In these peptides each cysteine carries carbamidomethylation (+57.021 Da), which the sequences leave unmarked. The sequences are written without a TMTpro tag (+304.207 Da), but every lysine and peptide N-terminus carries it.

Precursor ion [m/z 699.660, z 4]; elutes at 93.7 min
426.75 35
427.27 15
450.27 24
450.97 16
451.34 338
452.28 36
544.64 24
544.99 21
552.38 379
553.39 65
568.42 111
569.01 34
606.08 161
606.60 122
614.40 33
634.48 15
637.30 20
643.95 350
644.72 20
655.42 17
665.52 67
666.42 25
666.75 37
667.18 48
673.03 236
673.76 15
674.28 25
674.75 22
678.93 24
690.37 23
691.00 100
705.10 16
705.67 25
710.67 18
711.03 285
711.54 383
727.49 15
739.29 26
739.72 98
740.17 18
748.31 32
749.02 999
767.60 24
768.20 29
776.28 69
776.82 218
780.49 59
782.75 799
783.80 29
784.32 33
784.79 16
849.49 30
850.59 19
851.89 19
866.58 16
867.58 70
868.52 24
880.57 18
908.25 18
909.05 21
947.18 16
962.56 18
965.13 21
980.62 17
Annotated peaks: [(749.02, "b16+++"), (782.75, "b17+++"), (552.38, "y2"), (643.95, "b13+++"), (451.34, "y1"), (673.03, "b14+++"), (606.08, "b12+++"), (568.42, "b11+++"), (867.58, "y5"), (665.52, "y3"), (553.39, "y2 isotope"), (780.49, "y4"), (452.28, "y1 isotope"), (849.49, "y5-H2O"), (666.42, "y3 isotope"), (868.52, "y5 isotope"), (965.13, "b13++"), (850.59, "y5-H2O isotope")]
Suggested sequence: KN[Deamidated]GGLGHMNIALLSDLTK
Estimated probability: 98%
Alternatives: n/a
PTMs: deamidation on N2
Molecular formula: C105[13C]21H214N26[15N]6O35S
Theoretical neutral mass: 2794.6197 Da
Share of listed intensity explained: 64%
Backbone bonds with an ion: 7 of 17
Species: Homo sapiens
Residues the ladder does not order: K1-A11

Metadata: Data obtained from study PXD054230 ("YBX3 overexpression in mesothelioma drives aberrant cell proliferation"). The sample was sourced from Homo sapiens. The study examines changes in RNA-binding proteins in malignant pleural mesothelioma using orthogonal organic phase separation (OOPS). Interfaces (RNA-bound proteins) and inputs (total proteome) of three patient-derived mesothelioma cell lines and healthy primary control cells grown under standard conditions were TMT-multiplexed and analysed, with each deposited result covering all cell lines. Sample details: material: cultured cells; mixed conditions: mesothelioma patient-derived cell lines 7T, 8T, 13T and healthy primary control cells. Proteins were proteolysed with trypsin. Which instrument and fragmentation? Orbitrap Fusion Lumos and CID. Fragment m/z values are accurate only to about 0.5.